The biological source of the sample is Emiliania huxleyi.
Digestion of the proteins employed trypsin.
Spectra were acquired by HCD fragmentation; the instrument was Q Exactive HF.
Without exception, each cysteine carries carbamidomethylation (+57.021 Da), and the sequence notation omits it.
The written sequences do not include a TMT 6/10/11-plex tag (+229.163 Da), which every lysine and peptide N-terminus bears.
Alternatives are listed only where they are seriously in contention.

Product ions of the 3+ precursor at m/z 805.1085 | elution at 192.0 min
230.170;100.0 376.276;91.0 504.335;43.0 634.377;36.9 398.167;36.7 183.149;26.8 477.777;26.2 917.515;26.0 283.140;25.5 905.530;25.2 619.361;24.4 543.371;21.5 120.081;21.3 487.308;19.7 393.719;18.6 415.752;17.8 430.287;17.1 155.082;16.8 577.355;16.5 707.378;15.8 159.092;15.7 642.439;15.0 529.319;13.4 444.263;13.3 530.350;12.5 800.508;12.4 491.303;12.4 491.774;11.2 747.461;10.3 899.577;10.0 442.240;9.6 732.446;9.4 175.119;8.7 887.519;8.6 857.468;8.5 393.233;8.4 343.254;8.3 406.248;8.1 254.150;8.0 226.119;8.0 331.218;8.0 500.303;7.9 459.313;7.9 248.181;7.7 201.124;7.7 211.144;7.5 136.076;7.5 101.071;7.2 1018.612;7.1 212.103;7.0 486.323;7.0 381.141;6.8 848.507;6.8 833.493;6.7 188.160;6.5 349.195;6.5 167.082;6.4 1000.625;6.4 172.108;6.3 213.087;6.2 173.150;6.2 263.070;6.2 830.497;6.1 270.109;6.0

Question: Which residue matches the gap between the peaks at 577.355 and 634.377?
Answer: Observed 57.022, residue mass 57.021, matched to glycine (G).

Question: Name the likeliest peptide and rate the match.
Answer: TFVGLTGLATDM[+15.9949]QTLDQK
Certainty: 98%

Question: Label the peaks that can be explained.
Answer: 230.170 [cleaved tag]; 376.276 [y1]; 504.335 [y2]; 634.377 [b4]; 905.530 [b7]; 619.361 [y3]; 120.081 [Imm-F]; 487.308 [y2-NH3]; 577.355 [b3]; 747.461 [b5]; 732.446 [y4]; 887.519 [b7-H2O]; 331.218 [b1]; 101.071 [Imm-Q]; 1018.612 [b8]; 486.323 [y2-H2O]; 848.507 [b6]; 833.493 [y5]; 830.497 [b6-H2O]